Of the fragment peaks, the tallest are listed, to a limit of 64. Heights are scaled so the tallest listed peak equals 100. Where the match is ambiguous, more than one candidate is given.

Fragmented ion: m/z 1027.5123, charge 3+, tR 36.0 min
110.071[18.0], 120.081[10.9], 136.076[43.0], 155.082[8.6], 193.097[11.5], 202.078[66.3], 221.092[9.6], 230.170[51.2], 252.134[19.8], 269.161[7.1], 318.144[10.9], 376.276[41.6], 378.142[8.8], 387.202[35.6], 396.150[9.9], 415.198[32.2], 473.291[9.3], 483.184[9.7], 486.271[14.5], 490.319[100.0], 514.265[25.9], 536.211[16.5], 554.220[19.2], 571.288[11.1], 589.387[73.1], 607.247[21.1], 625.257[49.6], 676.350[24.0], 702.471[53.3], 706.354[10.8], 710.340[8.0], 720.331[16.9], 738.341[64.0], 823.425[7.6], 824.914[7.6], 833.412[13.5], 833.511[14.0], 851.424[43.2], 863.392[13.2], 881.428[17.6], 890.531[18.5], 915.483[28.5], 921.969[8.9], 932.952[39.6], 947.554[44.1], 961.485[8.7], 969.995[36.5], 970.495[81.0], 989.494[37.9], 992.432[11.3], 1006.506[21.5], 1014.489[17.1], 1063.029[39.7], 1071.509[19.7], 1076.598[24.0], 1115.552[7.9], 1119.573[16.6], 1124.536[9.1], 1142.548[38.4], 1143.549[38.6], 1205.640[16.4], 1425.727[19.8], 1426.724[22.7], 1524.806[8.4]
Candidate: EEHSAALLYGAPPGYVGYEEGGMLVNK(tmt) - 99%
Modified residues: a TMT 6/10/11-plex tag on K27 | Error: -0.4 ppm | Cleavages seen: 20 of 26 | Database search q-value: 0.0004
Ions assigned: imm H at 110.07; imm Y at 136.08; int. PG at 155.08; int. YG-CO at 193.10; int. YG at 221.09; cleaved tag at 230.17; int. PPG at 252.13; int. PGY at 318.14; y1 at 376.28; b3-H2O at 378.14; b3 at 396.15; int. PPGY at 415.20; y2-NH3 at 473.29; b4 at 483.18; y2 at 490.32; int. PPGYV at 514.27; b5-H2O at 536.21; b5 at 554.22; int. PPGYVG at 571.29; y3 at 589.39; b6-H2O at 607.25; b6 at 625.26; y4 at 702.47; b7-H2O at 720.33; b7 at 738.34; a8 at 823.43; b8-H2O at 833.41; y5 at 833.51; b8 at 851.42; y6 at 890.53; y7 at 947.55; y16-NH3++ at 961.49; y16++ at 970.00; y16++ isotope at 970.50; b9 at 1014.49; b10 at 1071.51; y8 at 1076.60; y19++ at 1115.55; b11-H2O at 1124.54; b11 at 1142.55; b11 isotope at 1143.55; y9 at 1205.64; y11 at 1425.73; y11 isotope at 1426.72; y12 at 1524.81

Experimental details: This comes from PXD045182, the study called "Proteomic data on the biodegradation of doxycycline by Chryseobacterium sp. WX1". The sample was taken from Chryseobacterium sp. P567. Sample conditions: strain: WX1; material: cells; time: 24 h; medium: doxycycline degradation medium. The enzyme used for digestion was trypsin. The peptide ions were fragmented by HCD; the mass spectrometer was Orbitrap Exploris 480.